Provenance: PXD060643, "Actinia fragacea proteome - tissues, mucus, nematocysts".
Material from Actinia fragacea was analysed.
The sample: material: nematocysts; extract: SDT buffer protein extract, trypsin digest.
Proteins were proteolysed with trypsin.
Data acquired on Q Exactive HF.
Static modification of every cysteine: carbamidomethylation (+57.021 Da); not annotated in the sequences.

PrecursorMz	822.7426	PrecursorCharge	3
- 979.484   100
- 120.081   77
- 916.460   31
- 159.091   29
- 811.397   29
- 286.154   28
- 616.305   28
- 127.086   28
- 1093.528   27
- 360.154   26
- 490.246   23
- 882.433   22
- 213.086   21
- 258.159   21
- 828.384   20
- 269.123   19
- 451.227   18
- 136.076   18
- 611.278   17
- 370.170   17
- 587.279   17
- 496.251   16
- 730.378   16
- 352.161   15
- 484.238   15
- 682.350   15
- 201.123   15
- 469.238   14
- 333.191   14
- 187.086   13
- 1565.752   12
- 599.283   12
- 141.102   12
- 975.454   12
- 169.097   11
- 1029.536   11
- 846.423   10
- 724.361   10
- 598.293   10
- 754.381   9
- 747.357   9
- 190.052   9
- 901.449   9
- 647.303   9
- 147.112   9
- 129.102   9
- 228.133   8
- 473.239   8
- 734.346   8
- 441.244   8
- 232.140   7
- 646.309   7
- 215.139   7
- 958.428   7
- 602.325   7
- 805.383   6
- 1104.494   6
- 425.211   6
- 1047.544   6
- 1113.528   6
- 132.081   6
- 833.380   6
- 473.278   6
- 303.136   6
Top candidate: VWPGNTVFPDFLNPASLDYWK
Est. probability: 99%
Mods: none
Chemical formula: C120H164N26O31
Theoretical neutral mass: 2465.2056 Da
Mass error: +0.2 ppm
Cleavages seen: 13 of 20
From protein: Lysosomal alpha-glucosidase-like (LOC116308764, A0A6P8J4W8)
Position in protein: 441-461
Observed mass: 2465.206 Da
Residues the ladder does not order: V1-W2, P3-V7, P9-D10, F11-L12
Annotated peaks: 979.484 y8; 120.081 imm. F; 159.091 imm. W; 811.397 y6; 286.154 b2; 616.305 internal PGNTVF; 1093.528 y9; 360.154 internal FPD; 490.246 y8^2; 882.433 y7; 213.086 internal PD; 258.159 a2; 269.123 internal PGN; 136.076 imm. Y; 611.278 y4; 370.170 internal PGNT; 587.279 internal PDFLN; 496.251 y3; 484.238 internal PASLD; 201.123 internal TV; 469.238 internal PGNTV; 333.191 y2; 1565.752 y13; 141.102 internal PA-CO; 169.097 internal PA; 724.361 y5; 754.381 b7; 901.449 b8; 647.303 internal PASLDY; 147.112 y1; 129.102 y1-H2O; 228.133 internal LN; 473.239 internal PDFL; 1113.528 b10